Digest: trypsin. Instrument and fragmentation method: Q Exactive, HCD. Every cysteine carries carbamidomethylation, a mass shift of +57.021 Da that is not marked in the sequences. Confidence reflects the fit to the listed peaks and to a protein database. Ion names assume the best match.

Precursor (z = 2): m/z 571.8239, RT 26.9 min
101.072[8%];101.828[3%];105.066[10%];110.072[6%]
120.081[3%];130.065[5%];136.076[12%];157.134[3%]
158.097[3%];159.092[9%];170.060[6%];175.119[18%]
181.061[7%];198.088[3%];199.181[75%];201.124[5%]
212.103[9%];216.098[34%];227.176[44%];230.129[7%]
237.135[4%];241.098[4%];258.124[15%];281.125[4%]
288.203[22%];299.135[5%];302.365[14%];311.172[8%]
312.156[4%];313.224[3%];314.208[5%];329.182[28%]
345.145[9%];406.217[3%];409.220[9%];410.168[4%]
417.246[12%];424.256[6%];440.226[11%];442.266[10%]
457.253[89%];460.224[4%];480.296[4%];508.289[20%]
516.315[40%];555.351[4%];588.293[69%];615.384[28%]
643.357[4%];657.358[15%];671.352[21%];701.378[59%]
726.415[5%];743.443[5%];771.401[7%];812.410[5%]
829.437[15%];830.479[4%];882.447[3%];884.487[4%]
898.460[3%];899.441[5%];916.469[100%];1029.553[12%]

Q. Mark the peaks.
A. y1 (175.12), y4 (457.25), y5 (588.29), y6 (701.38), y7 (829.44), y8 (916.47), y9 (1029.55), b2 (227.18), b3 (314.21), b4 (442.27), b5 (555.35), y4-17 (440.23), y7-17 (812.41), y8-18 (898.46), y8-17 (899.44), b4-18 (424.26), a2 (199.18), internal SQ-18 (198.09), internal LS (201.12), internal SQ (216.10), internal LSQ-18 (311.17), internal LSQ (329.18), internal SQLM (460.22), imm. Q (101.07)

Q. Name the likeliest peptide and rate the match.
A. ILSQLMPANR
Conf.: 0.99
Looks chimeric with: ASIHVYPNSQVVELR/3 at m/z 571.31, with y2 (288.20), b4 (409.22), y3 (417.25), b5 (508.29), y4 (516.32), y5 (615.38), b6 (671.35), y6 (743.44), y7 (830.48), b8 (882.45)